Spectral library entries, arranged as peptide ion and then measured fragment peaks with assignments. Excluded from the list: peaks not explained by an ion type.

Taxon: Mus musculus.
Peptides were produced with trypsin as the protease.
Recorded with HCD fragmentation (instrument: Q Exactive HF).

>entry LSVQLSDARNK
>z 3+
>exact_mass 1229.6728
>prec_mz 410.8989
peak_mz	int	assignment
101.071	27	imm(Q)
129.102	100	y_1-H2O
130.086	56	y_1-NH3
147.113	72	y_1
173.129	31	a_2
183.113	31	b_2-H2O
201.123	32	b_2
244.650	19	y_4++
315.167	21	internal SVQ
402.222	21	y_7++
457.245	33	y_8-H2O++
457.740	46	y_8-NH3++
466.253	13	y_8++
488.294	27	y_4
559.301	19	y_10++
690.354	51	y_6
803.442	54	y_7
931.490	20	y_8
Assignment confidence: confident

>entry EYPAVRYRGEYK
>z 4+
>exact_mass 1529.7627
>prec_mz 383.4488
peak_mz	int	assignment
102.055	2	a_1
129.102	16	y_1-H2O
130.086	10	y_1-NH3
136.076	57	imm(Y)
141.102	4	internal PA-CO
147.113	7	y_1
169.097	2	internal PA
265.118	9	a_2
275.101	2	b_2-H2O
310.175	10	y_2
310.422	13	y_10++++
310.672	11	y_10++++ 13C
357.528	3	y_8+++
381.209	28	y_9+++
413.560	100	y_10+++
477.747	1	y_7-NH3++
527.281	3	y_8-NH3++
535.792	3	y_8++
546.784	10	b_9++
562.307	5	y_9-H2O++
562.801	12	y_9-NH3++
571.309	12	y_9++
611.326	3	y_10-NH3++
619.837	2	y_10++
815.411	1	y_6
Assignment confidence: confident